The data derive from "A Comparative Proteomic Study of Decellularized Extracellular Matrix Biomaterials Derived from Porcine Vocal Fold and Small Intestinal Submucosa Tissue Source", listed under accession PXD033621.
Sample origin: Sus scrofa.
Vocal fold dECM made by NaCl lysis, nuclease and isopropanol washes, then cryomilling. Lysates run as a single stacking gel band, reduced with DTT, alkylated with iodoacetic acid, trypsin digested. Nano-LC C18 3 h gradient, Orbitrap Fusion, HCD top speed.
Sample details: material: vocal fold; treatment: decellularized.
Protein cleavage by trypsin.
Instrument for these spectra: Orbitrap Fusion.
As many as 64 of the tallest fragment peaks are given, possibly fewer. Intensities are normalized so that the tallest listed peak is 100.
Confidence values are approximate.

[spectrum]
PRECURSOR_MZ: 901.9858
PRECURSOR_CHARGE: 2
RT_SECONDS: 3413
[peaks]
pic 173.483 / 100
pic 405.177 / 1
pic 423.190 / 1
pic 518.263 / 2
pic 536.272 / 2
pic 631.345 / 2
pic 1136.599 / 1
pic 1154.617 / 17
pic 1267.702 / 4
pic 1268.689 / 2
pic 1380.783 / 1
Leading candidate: ATSYILPSNTVSLTHAK, 0.60; or none of these, 0.40
Observed mass: 1801.957 Da
Ions assigned: 1154.617 is y11, 1267.702 is y12, 536.272 is b5, 518.263 is b5-H2O, 631.345 is b6-H2O, 405.177 is b4-H2O, 1380.783 is y13, 1136.599 is y11-H2O, 423.190 is b4